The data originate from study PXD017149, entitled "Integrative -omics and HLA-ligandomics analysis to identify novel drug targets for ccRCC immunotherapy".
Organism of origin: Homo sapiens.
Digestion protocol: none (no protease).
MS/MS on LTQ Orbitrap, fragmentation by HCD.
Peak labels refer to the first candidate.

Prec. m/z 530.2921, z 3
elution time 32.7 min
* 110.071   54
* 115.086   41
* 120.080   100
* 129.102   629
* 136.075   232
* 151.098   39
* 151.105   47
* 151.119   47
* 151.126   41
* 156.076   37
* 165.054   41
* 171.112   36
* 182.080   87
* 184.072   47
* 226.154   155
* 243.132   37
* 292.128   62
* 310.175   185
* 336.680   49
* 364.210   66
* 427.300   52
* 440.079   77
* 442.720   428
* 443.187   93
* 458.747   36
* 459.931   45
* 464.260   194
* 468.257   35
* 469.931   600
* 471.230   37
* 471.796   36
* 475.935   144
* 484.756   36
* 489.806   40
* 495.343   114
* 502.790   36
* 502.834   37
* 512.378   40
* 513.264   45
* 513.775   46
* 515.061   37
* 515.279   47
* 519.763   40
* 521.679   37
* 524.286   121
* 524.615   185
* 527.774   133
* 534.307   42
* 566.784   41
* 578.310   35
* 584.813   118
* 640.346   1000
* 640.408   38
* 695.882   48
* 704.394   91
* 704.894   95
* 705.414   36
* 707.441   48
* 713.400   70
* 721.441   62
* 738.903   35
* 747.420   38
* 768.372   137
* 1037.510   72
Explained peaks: F immonium = 120.080; Y immonium = 136.075; int GL = 171.112; y1 = 182.080; int PK = 226.154; y2 = 310.175; b5++ = 336.680; b7++ = 442.720; b8++ = 471.230; prec-H2O+++ = 524.286; prec-NH3+++ = 524.615; b9++ = 527.774; b11++ = 640.346; b12-NH3++ = 695.882; b12++ = 704.394; b12++ iso1 = 704.894; b9-NH3 = 1037.510
Peptide matches:
- PDRFRPDGLPKKY (0.99)
PTMs: none
Matched intensity: 45%
Backbone bonds with an ion: 6 of 12
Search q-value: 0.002
Protein: Serum amyloid A-4 protein (SAA4, P35542)
Protein positions: 118-130
Protein's organism: Homo sapiens
Precursor neutral mass: 1587.854 Da
Residues the ladder does not order: P1-R5, P6-D7, P10-K11